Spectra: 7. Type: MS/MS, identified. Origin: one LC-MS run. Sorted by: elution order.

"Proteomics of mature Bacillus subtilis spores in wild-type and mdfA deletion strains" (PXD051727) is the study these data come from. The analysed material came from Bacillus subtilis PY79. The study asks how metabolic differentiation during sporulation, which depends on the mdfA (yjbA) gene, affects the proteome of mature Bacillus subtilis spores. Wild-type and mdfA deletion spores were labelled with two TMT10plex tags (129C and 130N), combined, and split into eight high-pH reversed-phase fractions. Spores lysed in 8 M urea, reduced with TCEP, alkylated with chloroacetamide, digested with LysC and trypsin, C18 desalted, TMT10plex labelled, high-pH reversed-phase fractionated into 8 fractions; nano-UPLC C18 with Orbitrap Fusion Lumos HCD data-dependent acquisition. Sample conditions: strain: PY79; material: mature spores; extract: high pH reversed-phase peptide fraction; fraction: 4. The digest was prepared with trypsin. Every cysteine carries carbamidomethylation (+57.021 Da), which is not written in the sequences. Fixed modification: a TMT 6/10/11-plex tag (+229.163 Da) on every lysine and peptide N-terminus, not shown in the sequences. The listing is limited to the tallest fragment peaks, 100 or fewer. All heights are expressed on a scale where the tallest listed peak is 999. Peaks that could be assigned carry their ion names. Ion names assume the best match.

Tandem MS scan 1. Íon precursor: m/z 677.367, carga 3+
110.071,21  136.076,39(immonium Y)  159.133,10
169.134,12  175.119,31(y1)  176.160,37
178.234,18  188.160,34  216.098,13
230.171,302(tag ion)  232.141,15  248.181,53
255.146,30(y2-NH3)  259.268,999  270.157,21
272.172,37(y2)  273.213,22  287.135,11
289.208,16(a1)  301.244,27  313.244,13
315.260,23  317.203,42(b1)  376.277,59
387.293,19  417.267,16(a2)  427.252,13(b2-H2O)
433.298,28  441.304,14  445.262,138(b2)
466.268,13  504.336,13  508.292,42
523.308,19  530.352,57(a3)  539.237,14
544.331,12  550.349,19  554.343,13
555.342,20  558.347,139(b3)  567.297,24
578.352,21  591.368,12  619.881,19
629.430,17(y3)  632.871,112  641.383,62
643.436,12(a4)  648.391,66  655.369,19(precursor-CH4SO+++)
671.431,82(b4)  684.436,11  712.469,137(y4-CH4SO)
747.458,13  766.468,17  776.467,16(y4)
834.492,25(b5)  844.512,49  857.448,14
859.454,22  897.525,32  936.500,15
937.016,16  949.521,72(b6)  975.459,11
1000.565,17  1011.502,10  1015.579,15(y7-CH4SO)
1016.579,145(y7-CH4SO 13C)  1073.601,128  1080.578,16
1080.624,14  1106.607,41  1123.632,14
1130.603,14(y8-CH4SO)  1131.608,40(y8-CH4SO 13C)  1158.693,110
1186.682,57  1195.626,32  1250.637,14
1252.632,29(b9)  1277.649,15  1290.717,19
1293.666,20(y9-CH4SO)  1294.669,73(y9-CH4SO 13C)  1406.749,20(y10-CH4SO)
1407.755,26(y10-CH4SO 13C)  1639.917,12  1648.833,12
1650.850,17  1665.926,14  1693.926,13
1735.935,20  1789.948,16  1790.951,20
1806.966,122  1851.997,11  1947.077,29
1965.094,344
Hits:
* SQIIYDTSDM[+15.9949]KPR picked at isotope +2, probability 0.99
Mods: oxidation on M10 | Source protein: Nucleotide-binding protein YvcJ (yvcJ, O06973) | Precursor neutral mass: 2029.079 Da (M+2 peak)

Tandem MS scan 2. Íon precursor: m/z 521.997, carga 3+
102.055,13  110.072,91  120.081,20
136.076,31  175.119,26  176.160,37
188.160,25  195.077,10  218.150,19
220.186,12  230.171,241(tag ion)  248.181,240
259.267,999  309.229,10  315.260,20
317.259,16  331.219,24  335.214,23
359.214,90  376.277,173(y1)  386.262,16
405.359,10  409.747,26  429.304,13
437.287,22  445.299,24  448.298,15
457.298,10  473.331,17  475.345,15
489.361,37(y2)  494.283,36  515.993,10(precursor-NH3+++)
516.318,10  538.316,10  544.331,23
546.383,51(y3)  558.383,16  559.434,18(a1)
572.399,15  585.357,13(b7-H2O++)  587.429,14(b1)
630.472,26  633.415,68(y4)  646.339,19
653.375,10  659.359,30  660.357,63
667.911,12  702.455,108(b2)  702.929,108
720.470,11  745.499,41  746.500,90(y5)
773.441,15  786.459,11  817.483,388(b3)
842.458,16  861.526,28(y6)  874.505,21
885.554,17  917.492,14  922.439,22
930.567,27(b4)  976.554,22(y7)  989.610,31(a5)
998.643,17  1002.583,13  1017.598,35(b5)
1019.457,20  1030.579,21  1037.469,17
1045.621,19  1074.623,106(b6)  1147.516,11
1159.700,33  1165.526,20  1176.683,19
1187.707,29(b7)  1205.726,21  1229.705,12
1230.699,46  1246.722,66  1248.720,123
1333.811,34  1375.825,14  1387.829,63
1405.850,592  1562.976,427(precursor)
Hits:
* KDDLSGIK picked at isotope +1, probability 0.99
Mods: only the fixed ones | Source protein: Probable ABC transporter extracellular-binding protein YckB (yckB, P42400) | Precursor neutral mass: 1562.969 Da (M+1 peak)

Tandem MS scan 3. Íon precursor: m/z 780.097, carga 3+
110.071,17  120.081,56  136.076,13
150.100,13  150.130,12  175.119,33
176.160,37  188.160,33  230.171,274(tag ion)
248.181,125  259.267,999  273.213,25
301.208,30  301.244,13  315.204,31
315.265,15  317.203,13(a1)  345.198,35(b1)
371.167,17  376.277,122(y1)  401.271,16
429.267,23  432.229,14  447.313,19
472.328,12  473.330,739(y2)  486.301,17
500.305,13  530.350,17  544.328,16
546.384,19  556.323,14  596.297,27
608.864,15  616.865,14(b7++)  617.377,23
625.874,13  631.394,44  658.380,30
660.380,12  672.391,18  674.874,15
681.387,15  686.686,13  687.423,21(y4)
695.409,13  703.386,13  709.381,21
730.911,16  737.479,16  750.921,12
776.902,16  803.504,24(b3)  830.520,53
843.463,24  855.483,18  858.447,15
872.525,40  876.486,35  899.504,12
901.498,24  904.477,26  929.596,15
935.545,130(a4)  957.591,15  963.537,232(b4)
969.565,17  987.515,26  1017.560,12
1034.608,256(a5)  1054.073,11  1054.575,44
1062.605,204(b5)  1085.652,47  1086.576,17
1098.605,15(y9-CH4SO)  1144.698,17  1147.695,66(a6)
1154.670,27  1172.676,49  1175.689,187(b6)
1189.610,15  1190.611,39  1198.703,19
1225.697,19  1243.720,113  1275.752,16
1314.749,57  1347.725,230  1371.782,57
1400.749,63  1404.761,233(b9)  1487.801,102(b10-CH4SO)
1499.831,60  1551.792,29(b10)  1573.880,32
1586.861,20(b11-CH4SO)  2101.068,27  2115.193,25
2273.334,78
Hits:
* DKTCVIGN[+0.9840]GM[+15.9949]VVDPK picked at isotope +1, probability 0.90
Mods: deamidation on N8 and oxidation on M10 | Source protein: Adenylosuccinate synthetase (purA, P29726) | Precursor neutral mass: 2337.269 Da (M+1 peak)

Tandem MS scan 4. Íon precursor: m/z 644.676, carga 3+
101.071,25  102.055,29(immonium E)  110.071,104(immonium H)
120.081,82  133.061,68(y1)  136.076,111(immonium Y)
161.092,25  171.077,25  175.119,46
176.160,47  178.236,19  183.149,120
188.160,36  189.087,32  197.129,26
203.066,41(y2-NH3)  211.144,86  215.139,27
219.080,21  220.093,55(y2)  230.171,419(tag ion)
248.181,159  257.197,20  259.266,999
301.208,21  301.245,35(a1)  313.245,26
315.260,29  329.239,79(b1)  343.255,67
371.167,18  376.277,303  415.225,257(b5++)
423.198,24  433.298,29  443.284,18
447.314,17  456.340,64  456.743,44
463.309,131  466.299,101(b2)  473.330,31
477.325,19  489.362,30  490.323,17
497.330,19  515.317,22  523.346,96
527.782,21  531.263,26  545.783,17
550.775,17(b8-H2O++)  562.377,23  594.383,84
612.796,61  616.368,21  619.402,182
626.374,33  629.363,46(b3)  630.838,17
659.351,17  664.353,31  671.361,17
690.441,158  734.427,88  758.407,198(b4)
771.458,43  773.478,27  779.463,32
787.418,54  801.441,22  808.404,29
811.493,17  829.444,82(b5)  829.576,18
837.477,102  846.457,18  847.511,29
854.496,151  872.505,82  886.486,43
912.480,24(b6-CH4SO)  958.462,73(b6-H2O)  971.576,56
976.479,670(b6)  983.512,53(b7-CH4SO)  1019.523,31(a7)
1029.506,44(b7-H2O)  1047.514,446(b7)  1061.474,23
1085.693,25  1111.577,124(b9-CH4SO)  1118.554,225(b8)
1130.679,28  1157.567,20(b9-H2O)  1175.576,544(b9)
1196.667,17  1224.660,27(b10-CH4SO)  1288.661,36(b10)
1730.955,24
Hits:
* VHYEAM[+15.9949]AAGLPIITSN, probability 0.99
Mods: oxidation on M6 | Source protein: Spore coat protein SA (cotSA, P46915) | Precursor neutral mass: 1931.006 Da

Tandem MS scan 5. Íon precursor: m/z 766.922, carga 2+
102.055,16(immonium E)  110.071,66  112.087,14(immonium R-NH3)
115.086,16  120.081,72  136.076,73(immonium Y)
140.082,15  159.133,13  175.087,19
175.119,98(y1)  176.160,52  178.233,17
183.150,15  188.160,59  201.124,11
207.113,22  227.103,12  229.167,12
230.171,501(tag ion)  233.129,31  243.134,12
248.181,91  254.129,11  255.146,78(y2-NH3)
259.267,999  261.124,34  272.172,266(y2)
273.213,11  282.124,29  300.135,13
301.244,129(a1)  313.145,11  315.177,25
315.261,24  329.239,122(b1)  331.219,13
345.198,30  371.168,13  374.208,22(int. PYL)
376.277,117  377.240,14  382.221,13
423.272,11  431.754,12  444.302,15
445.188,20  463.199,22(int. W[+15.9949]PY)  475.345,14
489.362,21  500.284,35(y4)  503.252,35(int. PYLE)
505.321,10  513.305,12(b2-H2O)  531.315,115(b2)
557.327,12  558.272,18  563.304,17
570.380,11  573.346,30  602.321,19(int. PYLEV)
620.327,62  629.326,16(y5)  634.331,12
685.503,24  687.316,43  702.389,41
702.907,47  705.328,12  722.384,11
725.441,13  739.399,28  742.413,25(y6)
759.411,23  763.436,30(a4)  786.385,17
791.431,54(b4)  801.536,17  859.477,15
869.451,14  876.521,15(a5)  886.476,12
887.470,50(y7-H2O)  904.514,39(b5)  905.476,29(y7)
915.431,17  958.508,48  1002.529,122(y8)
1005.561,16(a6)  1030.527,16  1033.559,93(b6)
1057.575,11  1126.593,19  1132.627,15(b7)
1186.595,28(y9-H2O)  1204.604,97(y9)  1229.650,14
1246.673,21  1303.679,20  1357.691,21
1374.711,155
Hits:
* VW[+15.9949]PYLEVEPR, probability 0.90
Mods: oxidation on W2 | Source protein: Laccase (cotA, P07788) | Precursor neutral mass: 1531.829 Da

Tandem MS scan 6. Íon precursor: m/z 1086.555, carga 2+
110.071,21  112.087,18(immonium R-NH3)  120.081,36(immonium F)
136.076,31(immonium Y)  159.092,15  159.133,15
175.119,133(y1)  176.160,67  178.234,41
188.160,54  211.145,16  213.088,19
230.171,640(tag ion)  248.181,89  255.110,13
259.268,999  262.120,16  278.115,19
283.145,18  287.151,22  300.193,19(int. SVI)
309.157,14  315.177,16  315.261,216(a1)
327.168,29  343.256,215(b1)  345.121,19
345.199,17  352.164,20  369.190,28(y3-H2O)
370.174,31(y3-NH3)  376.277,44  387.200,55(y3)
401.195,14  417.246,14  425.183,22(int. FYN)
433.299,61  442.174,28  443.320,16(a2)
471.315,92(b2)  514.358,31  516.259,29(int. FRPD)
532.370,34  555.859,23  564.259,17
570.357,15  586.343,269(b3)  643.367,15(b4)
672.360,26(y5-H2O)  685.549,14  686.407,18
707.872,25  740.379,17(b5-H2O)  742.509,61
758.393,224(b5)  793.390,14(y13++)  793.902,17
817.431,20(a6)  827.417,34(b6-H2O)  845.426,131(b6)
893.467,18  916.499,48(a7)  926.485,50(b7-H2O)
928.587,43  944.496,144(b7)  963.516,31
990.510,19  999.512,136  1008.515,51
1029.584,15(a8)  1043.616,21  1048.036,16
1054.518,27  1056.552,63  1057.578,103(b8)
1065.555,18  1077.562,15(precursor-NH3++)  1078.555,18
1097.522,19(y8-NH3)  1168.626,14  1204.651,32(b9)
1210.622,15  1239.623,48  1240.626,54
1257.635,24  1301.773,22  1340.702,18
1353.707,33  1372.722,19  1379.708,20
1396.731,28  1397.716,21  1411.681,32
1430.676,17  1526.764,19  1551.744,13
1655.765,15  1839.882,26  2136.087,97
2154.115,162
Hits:
* IQDGDSVIFYNFRPDR picked at isotope +1, probability 0.90
* IQDGDSVIFYN[+0.9840]FRPDR, probability 0.10
The 1 Da shift has two readings: isotope or deamidation.
Mods: only the fixed ones | Source protein: 2,3-bisphosphoglycerate-independent phosphoglycerate mutase (gpmI, P39773) | Precursor neutral mass: 2171.095 Da (M+1 peak)

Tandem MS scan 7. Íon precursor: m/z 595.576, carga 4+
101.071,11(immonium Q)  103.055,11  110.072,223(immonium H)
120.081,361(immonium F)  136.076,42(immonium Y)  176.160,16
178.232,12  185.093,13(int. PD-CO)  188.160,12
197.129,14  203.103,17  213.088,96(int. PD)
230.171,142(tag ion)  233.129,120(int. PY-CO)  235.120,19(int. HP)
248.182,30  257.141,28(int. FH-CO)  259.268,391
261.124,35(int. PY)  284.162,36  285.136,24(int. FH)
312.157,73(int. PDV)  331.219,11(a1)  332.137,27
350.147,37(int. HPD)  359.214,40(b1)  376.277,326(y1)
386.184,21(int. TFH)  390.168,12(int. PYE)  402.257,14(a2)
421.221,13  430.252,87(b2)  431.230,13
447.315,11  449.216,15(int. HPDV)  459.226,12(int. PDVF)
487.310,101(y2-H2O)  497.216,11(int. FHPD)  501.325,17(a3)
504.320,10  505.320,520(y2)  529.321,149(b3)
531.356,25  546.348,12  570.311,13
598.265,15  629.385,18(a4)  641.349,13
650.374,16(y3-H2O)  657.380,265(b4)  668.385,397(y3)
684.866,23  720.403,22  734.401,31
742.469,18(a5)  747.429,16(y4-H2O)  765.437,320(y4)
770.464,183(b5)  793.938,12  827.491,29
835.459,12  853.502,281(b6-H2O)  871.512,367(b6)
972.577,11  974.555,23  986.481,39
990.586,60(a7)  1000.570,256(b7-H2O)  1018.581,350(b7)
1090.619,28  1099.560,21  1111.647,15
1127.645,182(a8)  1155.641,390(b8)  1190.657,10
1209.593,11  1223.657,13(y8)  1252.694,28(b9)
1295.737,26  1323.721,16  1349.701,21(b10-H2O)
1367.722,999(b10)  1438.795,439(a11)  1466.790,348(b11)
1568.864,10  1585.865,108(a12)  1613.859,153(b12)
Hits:
* EAVQITFHPDVFPYEK picked at isotope +1, probability 0.99
Mods: only the fixed ones | Source protein: Peptide methionine sulfoxide reductase MsrA (msrA, P54154) | Precursor neutral mass: 2378.275 Da (M+1 peak)